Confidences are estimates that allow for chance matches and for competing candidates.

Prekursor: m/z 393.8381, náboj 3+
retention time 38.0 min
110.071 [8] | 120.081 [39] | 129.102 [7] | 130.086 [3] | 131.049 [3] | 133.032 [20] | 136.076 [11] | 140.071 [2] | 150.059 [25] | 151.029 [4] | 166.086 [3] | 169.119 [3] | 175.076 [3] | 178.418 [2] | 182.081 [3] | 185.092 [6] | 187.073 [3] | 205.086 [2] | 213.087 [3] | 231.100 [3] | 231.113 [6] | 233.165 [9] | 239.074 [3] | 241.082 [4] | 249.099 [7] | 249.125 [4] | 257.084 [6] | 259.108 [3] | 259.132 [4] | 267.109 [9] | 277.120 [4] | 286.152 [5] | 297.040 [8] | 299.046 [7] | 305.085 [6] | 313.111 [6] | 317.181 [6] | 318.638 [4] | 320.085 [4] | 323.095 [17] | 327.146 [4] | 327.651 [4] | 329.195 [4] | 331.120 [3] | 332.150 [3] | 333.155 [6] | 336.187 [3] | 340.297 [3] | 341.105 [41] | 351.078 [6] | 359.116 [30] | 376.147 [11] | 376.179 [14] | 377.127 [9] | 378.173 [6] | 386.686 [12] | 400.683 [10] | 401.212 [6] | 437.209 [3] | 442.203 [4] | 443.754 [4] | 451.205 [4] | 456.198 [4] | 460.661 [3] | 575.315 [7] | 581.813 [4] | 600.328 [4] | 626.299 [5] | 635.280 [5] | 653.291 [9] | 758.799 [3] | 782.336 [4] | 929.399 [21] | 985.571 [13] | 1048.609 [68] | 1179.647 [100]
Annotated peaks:
150.06,y1
653.29,b5
327.15,b5^2
400.68,b6^2
929.40,b7
378.17,b3-NH3
635.28,b5-H2O
318.64,b5-NH3^2
456.20,b7-H2O^2
110.07,imm. H
120.08,imm. F
Assignment: KEHEEFETM
Conf.: 0.98
Competing matches: n/a
Mods: none
Chemical formula: C50H74N12O19S
Calculated monoisotopic mass: 1178.4914 Da
Precursor error: +0.9 ppm
Matched intensity: 19%
Bond coverage: 4 of 8
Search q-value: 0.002
Protein: Adenylate cyclase type 7 (ADCY7, P51828)
Location: 833-841
Precursor neutral mass: 1178.492 Da
Residues the ladder does not order: K1-E5

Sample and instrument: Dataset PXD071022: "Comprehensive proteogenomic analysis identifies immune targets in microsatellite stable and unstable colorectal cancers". The sample material stems from Homo sapiens. No protease was added before measurement. Tandem mass spectra were obtained on Orbitrap Ascend.